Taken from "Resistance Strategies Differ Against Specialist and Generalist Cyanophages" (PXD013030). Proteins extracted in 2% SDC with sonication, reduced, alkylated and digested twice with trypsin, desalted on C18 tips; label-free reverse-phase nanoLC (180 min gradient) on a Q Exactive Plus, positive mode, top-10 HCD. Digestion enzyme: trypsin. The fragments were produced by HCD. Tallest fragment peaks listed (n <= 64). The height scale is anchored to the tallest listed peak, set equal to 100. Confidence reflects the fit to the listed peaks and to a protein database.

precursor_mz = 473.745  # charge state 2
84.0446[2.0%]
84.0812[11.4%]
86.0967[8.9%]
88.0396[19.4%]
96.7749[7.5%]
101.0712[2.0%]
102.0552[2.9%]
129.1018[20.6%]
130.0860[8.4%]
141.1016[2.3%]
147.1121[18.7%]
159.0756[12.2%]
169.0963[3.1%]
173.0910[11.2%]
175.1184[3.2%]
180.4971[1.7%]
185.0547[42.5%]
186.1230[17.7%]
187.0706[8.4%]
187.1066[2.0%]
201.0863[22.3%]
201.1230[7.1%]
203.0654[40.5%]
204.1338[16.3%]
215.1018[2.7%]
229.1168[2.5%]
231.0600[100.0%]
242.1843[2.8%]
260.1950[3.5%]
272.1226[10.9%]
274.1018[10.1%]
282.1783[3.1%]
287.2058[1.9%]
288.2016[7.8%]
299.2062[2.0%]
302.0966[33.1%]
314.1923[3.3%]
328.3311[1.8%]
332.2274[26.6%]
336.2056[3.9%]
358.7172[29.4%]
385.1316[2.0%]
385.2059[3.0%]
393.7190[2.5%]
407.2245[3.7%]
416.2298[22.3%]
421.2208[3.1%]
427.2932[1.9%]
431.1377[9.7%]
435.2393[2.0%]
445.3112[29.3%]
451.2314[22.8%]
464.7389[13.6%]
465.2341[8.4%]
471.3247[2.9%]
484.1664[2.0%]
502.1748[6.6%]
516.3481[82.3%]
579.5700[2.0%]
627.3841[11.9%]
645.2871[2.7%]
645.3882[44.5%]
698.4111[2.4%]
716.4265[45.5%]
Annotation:
m/z 147.1121: y(1)
m/z 332.2274: y(2)
m/z 445.3112: y(3)
m/z 516.3481: y(4)
m/z 645.3882: y(5)
m/z 716.4265: y(6)
m/z 358.7172: y(6)^2
m/z 416.2298: y(7)^2
m/z 231.0600: b(2)
m/z 302.0966: b(3)
m/z 431.1377: b(4)
m/z 502.1748: b(5)
m/z 129.1018: y(1)-H2O
m/z 130.0860: y(1)-NH3
m/z 627.3841: y(5)-H2O
m/z 314.1923: y(5)-H2O^2
m/z 698.4111: y(6)-H2O
m/z 407.2245: y(7)-H2O^2
m/z 484.1664: b(5)-H2O
m/z 88.0396: a(1)
m/z 203.0654: a(2)
m/z 274.1018: a(3)
m/z 464.7389: prec-H2O^2
m/z 465.2341: prec-NH3^2
m/z 159.0756: int(DA-CO)
m/z 173.0910: int(AE-CO)
m/z 187.0706: int(DA)
m/z 201.0863: int(AE)
m/z 272.1226: int(AEA)
m/z 299.2062: int(LK(cam))
m/z 385.2059: int(AEAL)
m/z 84.0446: immonium E-H2O
m/z 84.0812: immonium K-NH3
m/z 86.0967: immonium L/I
m/z 102.0552: immonium E
Possible sequences:
* DDAEALK(cam)K (medium)
* DDAEALKK(cam) (very low)